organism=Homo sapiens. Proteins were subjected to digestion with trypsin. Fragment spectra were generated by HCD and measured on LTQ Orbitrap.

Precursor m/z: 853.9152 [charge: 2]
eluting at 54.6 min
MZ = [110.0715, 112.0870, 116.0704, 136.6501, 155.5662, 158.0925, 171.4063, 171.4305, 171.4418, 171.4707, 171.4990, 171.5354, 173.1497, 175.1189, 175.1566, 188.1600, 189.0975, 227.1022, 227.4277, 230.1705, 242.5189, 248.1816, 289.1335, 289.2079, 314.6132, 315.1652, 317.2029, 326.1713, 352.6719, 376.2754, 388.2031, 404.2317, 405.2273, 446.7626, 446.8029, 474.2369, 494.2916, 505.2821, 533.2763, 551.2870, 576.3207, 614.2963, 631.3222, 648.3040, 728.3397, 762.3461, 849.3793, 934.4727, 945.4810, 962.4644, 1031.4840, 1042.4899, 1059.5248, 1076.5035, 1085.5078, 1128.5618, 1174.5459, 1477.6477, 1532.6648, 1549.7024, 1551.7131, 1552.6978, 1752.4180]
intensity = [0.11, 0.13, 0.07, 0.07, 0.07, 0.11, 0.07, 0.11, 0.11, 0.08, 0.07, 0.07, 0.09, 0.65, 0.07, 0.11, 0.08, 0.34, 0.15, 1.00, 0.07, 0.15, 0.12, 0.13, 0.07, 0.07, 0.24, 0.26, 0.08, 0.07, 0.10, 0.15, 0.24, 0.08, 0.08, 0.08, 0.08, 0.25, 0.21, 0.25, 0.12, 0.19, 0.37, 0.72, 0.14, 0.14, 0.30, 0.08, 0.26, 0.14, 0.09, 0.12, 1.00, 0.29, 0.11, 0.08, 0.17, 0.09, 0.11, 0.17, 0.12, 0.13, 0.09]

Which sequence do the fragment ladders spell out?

The uncharged mass of the precursor at m/z 853.9152 (2+) is 1705.816 Da.

y ions in order from the C-terminus, measured from water plus a proton (19.018):
y1 175.1189: +156.1011 = R
y3 405.2273: +230.1084 = perhaps E + T, or M + V (order unknown)
y5 631.3222: +226.0949 = perhaps E + P (order unknown)
y 945.4810: +314.1588 = a gap, not read here
y 1059.5248: +114.0438 = N
y 1174.5459: +115.0211 = a mass that would fit D
From: last y ion; to: whole peptide (MH+); difference: 532.28 = a gap, not read here

b ions read from the N-terminal end; the starting point is a proton (1.007):
b1 317.2029: +316.1956 = S with the terminal +229.16
b2 404.2317: +87.0288 = S
b3 533.2763: +129.0446 = E
b4 648.3040: +115.0277 = a mass that would fit D
b5 762.3461: +114.0421 = N
b6 849.3793: +87.0332 = S
b7 962.4644: +113.0851 = L/I
b8 1076.5035: +114.0391 = N

So far the sequence reads (tmt)-SSE(115.0277 Da)NSLN(226.0949 Da)(230.1084 Da)R, with masses in place of the unread parts. L = Leu or Ile.

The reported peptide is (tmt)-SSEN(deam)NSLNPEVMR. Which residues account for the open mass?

N(deam) weighs 115.027, for the gap of 115.0277.
PE weighs 226.095, for the gap of 226.0949.
VM weighs 230.109, for the gap of 230.1084.
Calculated mass 1705.814 Da; observed 1705.816 Da.

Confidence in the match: 0.99
Peak annotations: 175.12 y1 | 405.23 y3 | 631.32 y5 | 945.48 y8 | 1059.52 y9 | 1174.55 y10 | 317.20 b1 | 404.23 b2 | 533.28 b3 | 648.30 b4 | 762.35 b5 | 849.38 b6 | 962.46 b7 | 1076.50 b8 | 158.09 y1-NH3 | 289.13 y2-NH3 | 388.20 y3-NH3 | 614.30 y5-NH3 | 728.34 y6-NH3 | 1042.49 y9-NH3 | 289.21 a1 | 505.28 a3 | 934.47 a7 | 227.10 internal PE | 315.17 internal NSL | 326.17 internal PEV | 112.09 imm. R-NH3 | 230.17 intact tag